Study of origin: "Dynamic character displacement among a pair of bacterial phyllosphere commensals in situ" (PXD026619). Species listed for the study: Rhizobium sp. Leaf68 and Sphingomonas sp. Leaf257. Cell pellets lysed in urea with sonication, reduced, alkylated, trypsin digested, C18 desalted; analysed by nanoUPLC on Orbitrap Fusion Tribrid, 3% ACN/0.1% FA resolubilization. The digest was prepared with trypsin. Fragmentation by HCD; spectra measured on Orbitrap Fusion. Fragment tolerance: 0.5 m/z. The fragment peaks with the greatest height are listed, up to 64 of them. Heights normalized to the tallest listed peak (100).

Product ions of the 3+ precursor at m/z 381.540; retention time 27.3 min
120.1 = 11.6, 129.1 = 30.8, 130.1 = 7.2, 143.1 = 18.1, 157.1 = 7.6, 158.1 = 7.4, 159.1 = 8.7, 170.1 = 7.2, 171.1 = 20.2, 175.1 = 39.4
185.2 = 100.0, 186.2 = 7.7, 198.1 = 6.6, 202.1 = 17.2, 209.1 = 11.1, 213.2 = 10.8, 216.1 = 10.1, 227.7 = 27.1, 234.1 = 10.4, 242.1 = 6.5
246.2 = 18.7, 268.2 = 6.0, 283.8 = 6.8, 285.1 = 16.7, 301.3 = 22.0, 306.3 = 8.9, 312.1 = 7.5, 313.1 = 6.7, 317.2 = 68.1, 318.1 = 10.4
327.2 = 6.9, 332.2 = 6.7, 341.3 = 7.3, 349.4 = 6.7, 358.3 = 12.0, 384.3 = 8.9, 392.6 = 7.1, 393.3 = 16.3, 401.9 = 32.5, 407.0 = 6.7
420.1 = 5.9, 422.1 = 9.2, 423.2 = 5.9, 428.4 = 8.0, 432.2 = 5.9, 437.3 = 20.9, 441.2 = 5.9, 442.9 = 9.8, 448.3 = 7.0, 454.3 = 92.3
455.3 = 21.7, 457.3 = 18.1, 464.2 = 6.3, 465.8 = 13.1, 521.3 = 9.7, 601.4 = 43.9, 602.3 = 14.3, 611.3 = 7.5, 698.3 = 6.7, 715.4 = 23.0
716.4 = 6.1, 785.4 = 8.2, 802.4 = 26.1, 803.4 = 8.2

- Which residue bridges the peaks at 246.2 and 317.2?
  The difference is 71.0, which corresponds to alanine (A), residue mass 71.0.

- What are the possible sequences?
  VIGASNFHAAR 99%

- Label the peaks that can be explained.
  120.1 -> imm F, 175.1 -> y1, 185.2 -> a2, 213.2 -> b2, 227.7 -> y4²⁺, 242.1 -> a3, 246.2 -> y2, 301.3 -> y5²⁺, 317.2 -> y3, 341.3 -> b4, 358.3 -> y6²⁺, 401.9 -> y7²⁺, 428.4 -> b5 or y8-H2O²⁺, 437.3 -> y8²⁺ or y4-NH3, 454.3 -> y4, 455.3 -> y4 isotope, 465.8 -> y9²⁺, 601.4 -> y5, 602.3 -> y5 isotope, 698.3 -> y6-NH3, 715.4 -> y6, 716.4 -> y6 isotope, 785.4 -> y7-NH3, 802.4 -> y7, 803.4 -> y7 isotope